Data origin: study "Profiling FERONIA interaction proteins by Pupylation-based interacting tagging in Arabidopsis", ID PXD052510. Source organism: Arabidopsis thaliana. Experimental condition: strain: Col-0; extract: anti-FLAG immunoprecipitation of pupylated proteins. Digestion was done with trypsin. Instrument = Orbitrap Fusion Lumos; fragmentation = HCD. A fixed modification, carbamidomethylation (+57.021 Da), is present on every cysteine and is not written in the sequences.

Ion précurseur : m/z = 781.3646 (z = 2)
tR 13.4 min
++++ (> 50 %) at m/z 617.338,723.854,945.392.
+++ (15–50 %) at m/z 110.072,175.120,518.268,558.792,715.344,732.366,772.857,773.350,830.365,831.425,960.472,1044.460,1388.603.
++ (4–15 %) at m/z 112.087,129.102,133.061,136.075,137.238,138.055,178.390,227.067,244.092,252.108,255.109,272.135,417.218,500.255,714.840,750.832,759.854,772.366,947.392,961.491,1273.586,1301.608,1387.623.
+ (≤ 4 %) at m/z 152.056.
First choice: DQSDREVDVTQNR (confidence 99%)
Modifications: none | Formula: C60H100N22O27 | Error: +1.2 ppm | Share of listed intensity explained: 77% | Cleavages seen: 11 of 12 | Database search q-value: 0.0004 | Measured neutral mass: 1560.715 Da
Interpreted peaks: 112.087 (immonium R-NH3), 175.120 (y1), 227.067 (b2-NH3), 244.092 (b2), 272.135 (y2-NH3), 417.218 (y3), 500.255 (y4-H2O), 518.268 (y4), 558.792 (y9++), 617.338 (y5), 714.840 (y12-H2O++), 715.344 (y6-NH3), 723.854 (y12++), 732.366 (y6), 772.366 (precursor-H2O++), 772.857 (precursor-NH3++), 830.365 (b7), 831.425 (y7), 945.392 (b8), 960.472 (y8), 1044.460 (b9), 1273.586 (b11), 1301.608 (y11-NH3), 1387.623 (b12)